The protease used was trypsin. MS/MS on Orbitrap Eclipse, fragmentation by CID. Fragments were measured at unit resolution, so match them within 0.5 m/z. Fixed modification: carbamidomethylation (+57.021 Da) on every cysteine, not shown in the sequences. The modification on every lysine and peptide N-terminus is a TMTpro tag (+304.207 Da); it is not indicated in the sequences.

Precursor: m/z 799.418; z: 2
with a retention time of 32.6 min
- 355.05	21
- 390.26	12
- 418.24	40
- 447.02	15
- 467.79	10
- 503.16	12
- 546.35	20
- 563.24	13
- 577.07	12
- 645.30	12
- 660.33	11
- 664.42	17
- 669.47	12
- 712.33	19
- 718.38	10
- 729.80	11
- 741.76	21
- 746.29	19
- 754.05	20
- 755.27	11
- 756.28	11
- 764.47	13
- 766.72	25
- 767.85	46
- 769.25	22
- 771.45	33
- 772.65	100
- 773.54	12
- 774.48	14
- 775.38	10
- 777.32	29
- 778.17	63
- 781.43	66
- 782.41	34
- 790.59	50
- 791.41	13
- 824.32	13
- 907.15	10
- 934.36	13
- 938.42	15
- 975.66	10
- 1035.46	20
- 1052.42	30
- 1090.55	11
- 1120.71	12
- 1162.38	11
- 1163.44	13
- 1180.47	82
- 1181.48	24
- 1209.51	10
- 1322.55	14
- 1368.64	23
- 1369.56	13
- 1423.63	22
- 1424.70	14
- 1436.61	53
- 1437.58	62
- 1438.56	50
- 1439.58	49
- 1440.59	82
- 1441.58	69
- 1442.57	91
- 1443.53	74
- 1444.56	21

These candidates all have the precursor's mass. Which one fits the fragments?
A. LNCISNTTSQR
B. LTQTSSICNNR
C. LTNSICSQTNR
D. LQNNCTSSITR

Pick D, LQNNCTSSITR. How many b and y ions does each candidate match? 4 for A, 5 for B, 4 for C and 15 for D.

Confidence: 0.99
Ion assignments: 1180.47 = y10; 790.59 = precursor-H2O++; 418.24 = b1; 1052.42 = y9; 1181.48 = y10 isotope; 1423.63 = b10; 546.35 = b2; 1035.46 = b6; 746.29 = a4; 664.42 = y6; 938.42 = y8; 774.48 = b4; 1424.70 = b10 isotope; 1322.55 = b9; 563.24 = y5; 824.32 = y7; 1163.44 = y10-NH3; 934.36 = b5; 390.26 = a1; 756.28 = b4-H2O; 1162.38 = y10-H2O; 660.33 = b3; 1209.51 = b8